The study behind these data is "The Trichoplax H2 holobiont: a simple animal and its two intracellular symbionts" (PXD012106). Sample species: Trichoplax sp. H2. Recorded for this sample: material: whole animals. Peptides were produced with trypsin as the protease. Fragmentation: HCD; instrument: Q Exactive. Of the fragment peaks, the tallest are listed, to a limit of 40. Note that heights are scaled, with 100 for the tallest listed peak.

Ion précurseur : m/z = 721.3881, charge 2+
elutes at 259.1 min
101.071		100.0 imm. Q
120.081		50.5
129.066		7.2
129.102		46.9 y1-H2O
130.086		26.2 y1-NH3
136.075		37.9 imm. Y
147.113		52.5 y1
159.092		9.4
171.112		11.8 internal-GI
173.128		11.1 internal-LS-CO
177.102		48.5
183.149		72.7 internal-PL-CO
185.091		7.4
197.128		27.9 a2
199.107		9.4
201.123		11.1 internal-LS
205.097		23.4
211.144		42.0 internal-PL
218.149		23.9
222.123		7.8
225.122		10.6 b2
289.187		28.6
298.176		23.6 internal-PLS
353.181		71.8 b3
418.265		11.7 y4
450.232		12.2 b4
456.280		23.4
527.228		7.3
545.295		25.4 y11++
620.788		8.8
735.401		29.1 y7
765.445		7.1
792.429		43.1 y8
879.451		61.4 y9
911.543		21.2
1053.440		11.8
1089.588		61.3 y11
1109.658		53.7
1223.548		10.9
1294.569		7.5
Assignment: [-17.0265]-QLQPLSGPGYTGIK
Chance of being right: 99%
Molecular formula: C66H104N16O20 | Theoretical neutral mass: 1440.7613 Da | Precursor mass error: +0.3 ppm | Matched intensity: 68% | Bonds covered: 8 of 13 | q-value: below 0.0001 | Measured neutral mass: 1440.762 Da | Order taken from the database: Q1-L2, P8-Y10, T11-I13